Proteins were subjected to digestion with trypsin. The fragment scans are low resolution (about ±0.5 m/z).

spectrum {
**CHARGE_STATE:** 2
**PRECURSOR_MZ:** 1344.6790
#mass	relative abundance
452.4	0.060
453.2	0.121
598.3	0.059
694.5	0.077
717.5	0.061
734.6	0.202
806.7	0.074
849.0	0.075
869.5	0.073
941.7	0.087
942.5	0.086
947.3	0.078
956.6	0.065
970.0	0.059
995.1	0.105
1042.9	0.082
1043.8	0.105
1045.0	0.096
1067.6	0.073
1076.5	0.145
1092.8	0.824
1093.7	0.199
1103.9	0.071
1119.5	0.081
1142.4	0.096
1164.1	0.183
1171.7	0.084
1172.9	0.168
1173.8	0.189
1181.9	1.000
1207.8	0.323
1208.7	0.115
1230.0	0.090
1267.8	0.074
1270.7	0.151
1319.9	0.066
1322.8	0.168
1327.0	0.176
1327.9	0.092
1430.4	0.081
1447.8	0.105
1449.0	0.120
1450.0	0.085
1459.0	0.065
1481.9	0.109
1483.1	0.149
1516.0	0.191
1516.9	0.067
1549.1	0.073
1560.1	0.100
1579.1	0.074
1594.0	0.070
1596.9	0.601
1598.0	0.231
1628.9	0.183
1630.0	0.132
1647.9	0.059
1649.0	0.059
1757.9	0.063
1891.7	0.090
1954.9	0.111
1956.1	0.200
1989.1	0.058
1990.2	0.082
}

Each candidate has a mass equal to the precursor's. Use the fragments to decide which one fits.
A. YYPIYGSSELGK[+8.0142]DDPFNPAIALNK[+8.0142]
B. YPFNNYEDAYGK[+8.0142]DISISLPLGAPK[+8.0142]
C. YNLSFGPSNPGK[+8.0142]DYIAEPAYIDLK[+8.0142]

YYPIYGSSELGK[+8.0142]DDPFNPAIALNK[+8.0142], listed as A.

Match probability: 99%
Peak annotations: {"453.2": "y4", "734.6": "y7", "1092.8": "y10", "1207.8": "y11", "1322.8": "y12", "1459.0": "y13", "1516.0": "y14", "1628.9": "y15", "1757.9": "y16", "1989.1": "y19", "995.1": "y19^2+", "1181.9": "y22^2+", "1173.8": "b10", "1481.9": "b13", "1596.9": "b14", "1954.9": "b17", "1267.8": "b23^2+", "717.5": "y7-17", "1067.6": "y20-18^2+", "1172.9": "y22-18^2+", "1579.1": "b14-18", "1093.7": "y10 iso1", "1208.7": "y11 iso1", "1516.9": "y14 iso1", "1598.0": "b14 iso1", "1630.0": "y15 iso1", "1990.2": "y19 iso1"}